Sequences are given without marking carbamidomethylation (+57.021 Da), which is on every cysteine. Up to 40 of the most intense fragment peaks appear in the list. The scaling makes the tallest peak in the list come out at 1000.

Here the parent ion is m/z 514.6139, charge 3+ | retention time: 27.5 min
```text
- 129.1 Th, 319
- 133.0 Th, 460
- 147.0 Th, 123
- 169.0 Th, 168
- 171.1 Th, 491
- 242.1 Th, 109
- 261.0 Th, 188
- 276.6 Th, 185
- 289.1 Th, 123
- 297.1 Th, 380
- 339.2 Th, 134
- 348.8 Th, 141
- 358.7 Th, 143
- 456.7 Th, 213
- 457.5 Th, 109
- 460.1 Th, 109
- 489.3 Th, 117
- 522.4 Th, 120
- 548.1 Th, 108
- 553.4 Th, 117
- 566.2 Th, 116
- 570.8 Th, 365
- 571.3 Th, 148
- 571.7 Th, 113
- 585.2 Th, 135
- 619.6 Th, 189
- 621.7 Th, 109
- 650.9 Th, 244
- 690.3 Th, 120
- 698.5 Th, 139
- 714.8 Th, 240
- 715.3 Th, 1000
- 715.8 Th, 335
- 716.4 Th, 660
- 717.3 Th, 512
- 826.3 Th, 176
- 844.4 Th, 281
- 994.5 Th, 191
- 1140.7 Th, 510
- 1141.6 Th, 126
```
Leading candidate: IGACPAKKPAQCLK
Confidence: very high, 99%
Modified residues: only the fixed ones; Intensity explained: 55%; Measured neutral mass: 1540.820 Da
Explained peaks:
y1: 147.0
y4: 548.1
y6: 716.4
y6^2: 358.7
y7: 844.4
y9^2: 522.4
y9^3: 348.8
y10: 1140.7
y10^2: 570.8
y11^2: 650.9
y13^2: 715.3
b2: 171.1
b3: 242.1
b8: 826.3
b10: 994.5
y1-18: 129.1
b13^2 or b7: 698.5
y10 isotope: 1141.6

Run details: The sample was sourced from Mus musculus. The digesting enzyme was trypsin. Fragment m/z values are accurate only to about 0.5.